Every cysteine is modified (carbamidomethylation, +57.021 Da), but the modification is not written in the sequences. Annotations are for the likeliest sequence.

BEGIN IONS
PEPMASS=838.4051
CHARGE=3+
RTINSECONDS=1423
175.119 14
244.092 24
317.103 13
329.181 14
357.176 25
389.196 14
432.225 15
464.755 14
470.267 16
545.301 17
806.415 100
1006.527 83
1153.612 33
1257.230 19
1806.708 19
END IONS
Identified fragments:
175.119 → y1
244.092 → b3
329.181 → a4
357.176 → b4
432.225 → y3
470.267 → b5
545.301 → y4
806.415 → y6
1006.527 → y8
1153.612 → y9
Proposed peptide: N[Deamidated]GALISMENGEATAFSLFNIQER (prob. 0.85)
Monoisotopic mass: 2512.1904 Da
Mass error: +1.2 ppm
Matched intensity: 81%
Cleavages seen: 9 of 22

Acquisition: Recorded for this sample: organism: Helicobacter pylori. The digestion used trypsin.